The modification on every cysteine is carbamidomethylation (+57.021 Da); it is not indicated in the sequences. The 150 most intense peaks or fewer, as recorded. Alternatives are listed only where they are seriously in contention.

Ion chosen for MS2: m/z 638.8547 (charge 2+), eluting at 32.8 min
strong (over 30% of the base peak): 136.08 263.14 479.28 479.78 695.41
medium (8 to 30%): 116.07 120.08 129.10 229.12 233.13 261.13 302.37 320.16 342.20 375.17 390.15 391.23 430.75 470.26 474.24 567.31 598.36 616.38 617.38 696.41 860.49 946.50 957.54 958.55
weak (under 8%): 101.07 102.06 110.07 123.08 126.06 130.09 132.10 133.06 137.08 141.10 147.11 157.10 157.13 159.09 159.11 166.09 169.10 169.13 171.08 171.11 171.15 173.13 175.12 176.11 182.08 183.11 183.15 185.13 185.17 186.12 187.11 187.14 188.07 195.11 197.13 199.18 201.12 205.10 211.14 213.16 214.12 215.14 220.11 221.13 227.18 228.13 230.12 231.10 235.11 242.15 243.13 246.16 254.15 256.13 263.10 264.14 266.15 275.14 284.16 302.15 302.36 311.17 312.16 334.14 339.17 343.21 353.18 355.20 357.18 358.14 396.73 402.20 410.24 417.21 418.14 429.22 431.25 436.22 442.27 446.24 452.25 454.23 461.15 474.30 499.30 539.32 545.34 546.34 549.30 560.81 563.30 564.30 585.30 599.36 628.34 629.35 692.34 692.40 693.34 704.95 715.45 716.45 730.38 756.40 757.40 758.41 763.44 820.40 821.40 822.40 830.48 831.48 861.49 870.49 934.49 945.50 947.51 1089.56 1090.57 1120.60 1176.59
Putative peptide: GVYPPASTIKPF, probability 0.99
PTMs: none
Calculated mass: 1275.6863 Da
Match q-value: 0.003
Neutral mass: 1275.695 Da
Peptide ends: one end was not made by the enzyme
Order not shown by the fragments: G1-V2, S7-I9
Assigned peaks: 136.08 Imm-Y; 479.28 y9++; 263.14 y2+; 479.78 y9++ 13C; 860.49 y8+; 957.54 y9+; 129.10 a2+; 430.75 y8++; 120.08 Imm-F; 567.31 int(PPASTI); 958.55 y9+ 13C; 598.36 int(PASTIK); 391.23 y3+; 470.26 int(PASTI); 320.16 b3+; 861.49 y8+ 13C; 157.10 b2+; 763.44 y7+; 692.40 y6+; 264.14 y2+ 13C; 302.15 b3-H2O+; 431.25 y8++ 13C; 187.14 int(TI-CO); 166.09 y1+; 215.14 int(TI); 169.10 int(PA); 454.23 int(PPAST); 357.18 int(PAST); 266.15 int(PPA); 137.08 Imm-Y 13C; 353.18 int(PPAS); 197.13 int(TI-H2O); 195.11 int(PP); 256.13 int(PAS); 560.81 y10++; 429.22 int(YPPA); 417.21 b4+; 141.10 int(PA-CO); 1120.60 y10+; 585.30 b6+; 599.36 int(PASTIK) 13C

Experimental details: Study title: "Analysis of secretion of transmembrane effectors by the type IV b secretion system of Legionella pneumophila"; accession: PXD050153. In terms of species, the sample is from Legionella pneumophila. The enzyme used for digestion was trypsin. Spectra from Q Exactive, fragmentation method HCD.